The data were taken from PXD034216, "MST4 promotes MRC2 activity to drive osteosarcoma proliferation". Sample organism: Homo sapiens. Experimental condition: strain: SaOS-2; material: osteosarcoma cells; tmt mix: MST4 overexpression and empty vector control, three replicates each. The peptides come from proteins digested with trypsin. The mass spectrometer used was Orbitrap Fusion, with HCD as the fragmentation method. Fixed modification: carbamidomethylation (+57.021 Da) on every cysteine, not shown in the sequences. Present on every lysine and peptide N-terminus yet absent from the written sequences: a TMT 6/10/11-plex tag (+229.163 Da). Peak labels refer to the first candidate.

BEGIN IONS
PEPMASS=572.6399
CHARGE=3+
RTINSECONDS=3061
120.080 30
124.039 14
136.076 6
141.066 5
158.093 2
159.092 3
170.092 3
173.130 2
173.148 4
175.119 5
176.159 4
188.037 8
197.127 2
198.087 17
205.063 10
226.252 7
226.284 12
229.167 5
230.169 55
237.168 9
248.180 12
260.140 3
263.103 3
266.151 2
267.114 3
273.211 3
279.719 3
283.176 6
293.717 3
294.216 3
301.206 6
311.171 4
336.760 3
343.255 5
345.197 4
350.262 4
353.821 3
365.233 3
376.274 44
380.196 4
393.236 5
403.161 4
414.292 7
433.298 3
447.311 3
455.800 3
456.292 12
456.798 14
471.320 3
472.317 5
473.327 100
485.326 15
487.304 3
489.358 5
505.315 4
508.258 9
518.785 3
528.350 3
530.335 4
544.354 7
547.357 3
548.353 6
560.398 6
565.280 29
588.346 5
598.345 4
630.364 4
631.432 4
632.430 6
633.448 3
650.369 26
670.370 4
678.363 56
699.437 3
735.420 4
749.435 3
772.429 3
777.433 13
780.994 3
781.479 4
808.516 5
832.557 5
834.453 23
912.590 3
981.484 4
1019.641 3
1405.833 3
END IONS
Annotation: {"120.080": "imm F", "136.076": "imm Y", "205.063": "internal-GM(+15.99)", "230.169": "cleaved tag", "237.168": "y2²⁺", "263.103": "internal-FD", "365.233": "a1", "376.274": "y1", "393.236": "b1", "473.327": "y2", "508.258": "b2", "565.280": "b3", "588.346": "y3", "650.369": "a4", "678.363": "b4", "735.420": "y4", "749.435": "a5", "777.433": "b5", "834.453": "b6", "981.484": "b7"}
Interpretation: YDGLVGM(+15.99)FDPK [confident, 99%]
Mods: oxidation on M7 | Elemental formula: C73[13C]8H124N14[15N]2O22S | Theoretical neutral mass: 1714.9006 Da | Explained intensity: 56% | Cleavages seen: 10 of 10 | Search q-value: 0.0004